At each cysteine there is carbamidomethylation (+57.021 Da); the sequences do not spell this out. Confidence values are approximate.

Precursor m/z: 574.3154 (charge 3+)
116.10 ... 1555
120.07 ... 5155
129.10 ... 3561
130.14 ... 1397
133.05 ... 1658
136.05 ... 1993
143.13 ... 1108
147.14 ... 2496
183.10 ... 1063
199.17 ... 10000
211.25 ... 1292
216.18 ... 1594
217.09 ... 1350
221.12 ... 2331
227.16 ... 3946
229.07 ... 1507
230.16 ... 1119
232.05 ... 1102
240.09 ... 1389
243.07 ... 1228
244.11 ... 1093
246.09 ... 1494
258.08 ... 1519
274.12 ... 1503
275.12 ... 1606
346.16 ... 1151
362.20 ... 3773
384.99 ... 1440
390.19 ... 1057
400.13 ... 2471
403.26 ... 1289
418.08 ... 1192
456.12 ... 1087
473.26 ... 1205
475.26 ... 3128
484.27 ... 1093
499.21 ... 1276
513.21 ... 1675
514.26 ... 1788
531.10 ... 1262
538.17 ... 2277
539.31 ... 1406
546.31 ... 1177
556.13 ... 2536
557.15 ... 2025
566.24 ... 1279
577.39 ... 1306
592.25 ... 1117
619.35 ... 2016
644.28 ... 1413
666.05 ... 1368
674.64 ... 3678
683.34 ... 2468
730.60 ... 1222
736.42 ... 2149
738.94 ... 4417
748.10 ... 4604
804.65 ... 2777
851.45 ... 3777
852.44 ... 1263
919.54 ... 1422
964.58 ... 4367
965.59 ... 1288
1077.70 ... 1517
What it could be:
* LLEQCLLDNFISKK (almost certain, 99%)
Modifications: only the fixed ones; Chemical formula: C77H129N19O23S; Explained intensity: 52%; Backbone bonds with an ion: 12 of 13; Precursor neutral mass: 1719.924 Da; Residues whose order the peaks leave open: N9-F10
Fragment annotation:
imm. F: 120.07
y1-H2O: 129.10
y1: 147.14
a2: 199.17
b2: 227.16
y2: 275.12
y3: 362.20
y4: 475.26
b4: 484.27
y12 3+: 499.21
y10 2+: 619.35
b5: 644.28
y11 2+: 683.34
y6: 736.42
y12-H2O 2+: 738.94
y12 2+: 748.10
y13 2+: 804.65
y7: 851.45
y7 13C: 852.44
y8: 964.58
y8 13C: 965.59
y9: 1077.70

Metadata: Source species: Plasmodium berghei anka. Experimental condition: strain: ANKA. Fragment masses are of low resolution, good to about 0.5 m/z.